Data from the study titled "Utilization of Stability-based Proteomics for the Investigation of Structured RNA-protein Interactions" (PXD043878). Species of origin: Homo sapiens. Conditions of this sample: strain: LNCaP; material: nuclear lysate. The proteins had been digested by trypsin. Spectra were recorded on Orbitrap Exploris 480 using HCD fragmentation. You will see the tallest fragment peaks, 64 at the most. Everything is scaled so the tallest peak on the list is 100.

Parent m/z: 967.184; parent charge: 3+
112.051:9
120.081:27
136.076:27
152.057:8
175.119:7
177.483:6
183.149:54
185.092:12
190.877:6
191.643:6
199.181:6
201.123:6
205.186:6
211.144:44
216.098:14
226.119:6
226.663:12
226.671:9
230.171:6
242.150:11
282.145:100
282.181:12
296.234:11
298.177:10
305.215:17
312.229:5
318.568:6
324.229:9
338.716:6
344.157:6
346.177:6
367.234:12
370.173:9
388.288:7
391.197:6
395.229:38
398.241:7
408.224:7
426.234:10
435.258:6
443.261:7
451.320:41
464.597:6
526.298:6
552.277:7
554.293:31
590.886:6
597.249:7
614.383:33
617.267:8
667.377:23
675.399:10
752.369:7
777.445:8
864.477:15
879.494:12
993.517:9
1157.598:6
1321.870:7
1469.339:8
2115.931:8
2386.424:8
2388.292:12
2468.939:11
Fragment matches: 136.076 -> imm. Y; 185.092 -> b2; 282.145 -> b3; 282.181 -> internal APL; 298.177 -> internal PLS; 305.215 -> cleaved tag; 324.229 -> internal PLI; 344.157 -> internal SQQ; 367.234 -> a4; 370.173 -> internal PTGN; 395.229 -> b4; 426.234 -> internal PLSQ; 451.320 -> y1; 554.293 -> internal PLSQQ; 614.383 -> y2; 667.377 -> internal PLSQQI; 777.445 -> y3; 864.477 -> y4; 993.517 -> y5
Sequence: (ac)-AAPLIPLSQQIPTGNSLYESYYK(tmtpro) (90%)
Elemental formula: C128[13C]7H208N28[15N]2O40 | Cleavages seen: 8 of 22 | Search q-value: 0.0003 | Protein: Epidermal growth factor receptor substrate 15-like 1 (EPS15L1, Q9UBC2) | Residues: 2-24 | Protein's organism: Homo sapiens | Observed mass: 2898.530 Da